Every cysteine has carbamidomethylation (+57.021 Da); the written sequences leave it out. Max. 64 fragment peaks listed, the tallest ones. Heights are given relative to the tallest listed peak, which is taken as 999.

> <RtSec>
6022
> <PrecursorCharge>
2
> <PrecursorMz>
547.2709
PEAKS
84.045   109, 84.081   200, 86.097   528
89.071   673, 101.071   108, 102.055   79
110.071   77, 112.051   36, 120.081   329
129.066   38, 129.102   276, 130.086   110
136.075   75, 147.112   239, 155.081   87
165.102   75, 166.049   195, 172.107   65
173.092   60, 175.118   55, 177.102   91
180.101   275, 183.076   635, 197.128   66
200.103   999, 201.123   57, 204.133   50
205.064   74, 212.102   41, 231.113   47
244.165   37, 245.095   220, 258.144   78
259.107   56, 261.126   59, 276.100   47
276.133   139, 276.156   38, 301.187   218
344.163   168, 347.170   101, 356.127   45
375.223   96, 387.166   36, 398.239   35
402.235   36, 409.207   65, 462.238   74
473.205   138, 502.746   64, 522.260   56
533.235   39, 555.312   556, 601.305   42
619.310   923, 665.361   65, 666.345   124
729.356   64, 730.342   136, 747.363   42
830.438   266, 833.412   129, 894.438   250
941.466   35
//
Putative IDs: {"AQFQPM(ox)VEK": "confident"}
PTMs: oxidation on M6; Chemical formula: C48H76N12O15S; Error: -0.1 ppm; Cleavages seen: 7 of 8; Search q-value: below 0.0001; Neutral mass: 1092.527 Da
Interpreted peaks:
mz,ion
147.112,y1
276.156,y2
375.223,y3
522.260,y4
619.310,y5
747.363,y6
894.438,y7
200.103,b2
347.170,b3
129.102,y1-H2O
130.086,y1-NH3
258.144,y2-H2O
555.312,y5-CH4SO
601.305,y5-H2O
729.356,y6-H2O
730.342,y6-NH3
830.438,y7-CH4SO
502.746,y8-H2O 2+
183.076,b2-NH3
172.107,a2
245.095,int(PM(ox))
276.133,int(QF)
344.163,int(PM(ox)V)
473.205,int(PM(ox)VE)
84.045,imm(E-H2O)
84.081,imm(K-NH3)
101.071,imm(Q)
102.055,imm(E)
120.081,imm(F)

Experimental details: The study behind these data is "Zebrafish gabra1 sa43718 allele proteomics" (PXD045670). Source organism: Danio rerio. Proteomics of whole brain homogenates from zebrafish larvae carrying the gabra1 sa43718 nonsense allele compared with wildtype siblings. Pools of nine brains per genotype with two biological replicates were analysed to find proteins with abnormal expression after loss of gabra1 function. Conditions of this sample: material: whole brain homogenate. The sample was digested using trypsin. The instrument was Q Exactive.